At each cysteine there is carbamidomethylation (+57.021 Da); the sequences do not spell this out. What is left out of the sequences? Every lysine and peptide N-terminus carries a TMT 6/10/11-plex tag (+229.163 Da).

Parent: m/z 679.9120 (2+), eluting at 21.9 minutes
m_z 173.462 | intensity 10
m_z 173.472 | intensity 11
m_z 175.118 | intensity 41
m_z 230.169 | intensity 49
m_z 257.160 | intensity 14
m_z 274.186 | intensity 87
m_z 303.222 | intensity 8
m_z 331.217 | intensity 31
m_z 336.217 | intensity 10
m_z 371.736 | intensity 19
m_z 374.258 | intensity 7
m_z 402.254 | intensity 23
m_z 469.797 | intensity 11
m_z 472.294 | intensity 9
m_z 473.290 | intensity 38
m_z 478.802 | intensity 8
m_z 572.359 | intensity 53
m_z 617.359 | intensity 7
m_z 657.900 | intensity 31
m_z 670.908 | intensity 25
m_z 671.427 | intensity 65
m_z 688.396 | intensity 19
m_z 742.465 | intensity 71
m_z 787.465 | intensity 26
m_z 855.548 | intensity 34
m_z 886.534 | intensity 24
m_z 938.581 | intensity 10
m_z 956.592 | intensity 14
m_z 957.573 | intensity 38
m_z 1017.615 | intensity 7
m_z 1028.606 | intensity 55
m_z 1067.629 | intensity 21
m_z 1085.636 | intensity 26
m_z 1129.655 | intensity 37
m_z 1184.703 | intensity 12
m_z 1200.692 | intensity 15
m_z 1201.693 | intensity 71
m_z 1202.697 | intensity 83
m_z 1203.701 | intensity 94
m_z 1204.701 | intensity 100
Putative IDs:
- TAAVVAITEVR | almost certain
Molecular formula: C57[13C]4H108N15[15N]O18; Monoisotopic mass: 1357.8132 Da; Precursor mass error: -2.8 ppm; Explained intensity: 61%; Protein match: 60S ribosomal protein L8 (CTHT_0042550, G0SAJ9); Location: 197-207; Neutral mass: 1357.809 Da
Peaks accounted for: {"175.118": "y_1", "230.169": "whole tag", "257.160": "y_2-NH3", "274.186": "y_2", "303.222": "a_1", "331.217": "b_1", "374.258": "a_2", "402.254": "b_2", "473.290": "b_3", "572.359": "b_4", "617.359": "y_5", "670.908": "prec-H2O++", "671.427": "b_5", "688.396": "y_6", "742.465": "b_6", "787.465": "y_7", "855.548": "b_7", "886.534": "y_8", "938.581": "b_8-H2O", "956.592": "b_8", "957.573": "y_9", "1028.606": "y_10", "1067.629": "b_9-H2O", "1085.636": "b_9", "1184.703": "b_10"}

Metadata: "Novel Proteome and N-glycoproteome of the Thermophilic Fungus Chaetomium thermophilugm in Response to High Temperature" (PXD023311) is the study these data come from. Source species: Thermochaetoides thermophila. Recorded for this sample: strain: CGMCC 3.17990; material: mycelium; medium: CCM medium; time: 3 days growth; temperature: 30, 50 and 55 °C mixed in one TMT set; fraction: 11. The sample was digested using trypsin. Setup: Q Exactive Plus, HCD.